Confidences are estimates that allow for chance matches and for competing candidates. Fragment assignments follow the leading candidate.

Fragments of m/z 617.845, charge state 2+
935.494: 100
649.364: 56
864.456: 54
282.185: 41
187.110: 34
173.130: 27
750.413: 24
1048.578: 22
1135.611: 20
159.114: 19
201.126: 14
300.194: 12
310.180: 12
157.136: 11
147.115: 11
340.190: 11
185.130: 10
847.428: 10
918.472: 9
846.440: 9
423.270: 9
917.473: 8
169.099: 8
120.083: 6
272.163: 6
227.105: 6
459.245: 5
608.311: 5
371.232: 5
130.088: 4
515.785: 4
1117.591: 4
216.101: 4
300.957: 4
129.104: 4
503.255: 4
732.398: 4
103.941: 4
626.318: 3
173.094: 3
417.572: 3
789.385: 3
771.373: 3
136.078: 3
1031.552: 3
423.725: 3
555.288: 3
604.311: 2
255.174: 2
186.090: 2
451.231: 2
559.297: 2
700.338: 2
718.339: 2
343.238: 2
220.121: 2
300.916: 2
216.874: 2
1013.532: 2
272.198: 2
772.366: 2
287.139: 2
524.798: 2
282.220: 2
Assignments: 147.115 (y1+); 310.180 (y2+); 649.364 (y5+); 750.413 (y6+); 864.456 (y7+); 935.494 (y8+); 1048.578 (y9+); 524.798 (y9++); 1135.611 (y10+); 187.110 (b2+); 300.194 (b3+); 371.232 (b4+); 129.104 (y1-H2O+); 130.088 (y1-NH3+); 732.398 (y6-H2O+); 846.440 (y7-H2O+); 847.428 (y7-NH3+); 423.725 (y7-H2O++); 918.472 (y8-NH3+); 459.245 (y8-H2O++); 1031.552 (y9-NH3+); 515.785 (y9-H2O++); 1117.591 (y10-H2O+); 169.099 (b2-H2O+); 282.185 (b3-H2O+); 159.114 (a2+); 272.198 (a3+); 343.238 (a4+); 157.136 (int. IA-CO); 173.130 (int. SI-CO); 185.130 (int. IA); 186.090 (int. AN); 201.126 (int. SI); 216.101 (int. NT); 227.105 (int. PE); 272.163 (int. SIA); 287.139 (int. ANT); 340.190 (int. PEL); 503.255 (int. PELY); 136.078 (Y immonium)
Shortlist:
1) VSIANTPELYK (high)
Molecular formula: C56H91N13O18
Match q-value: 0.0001
From protein: Peptide ABC transporter substrate-binding protein (KIJ07_01280, A0ABS7V131)
Location: 267-277
Observed mass: 1233.675 Da
Order taken from the database: P7-L9

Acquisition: Recorded for this sample: material: bacterial cells; medium: meat simulation medium; time: exponential growth phase. Digest: trypsin. The instrument in this experiment was Q Exactive HF-X; ions were fragmented by HCD.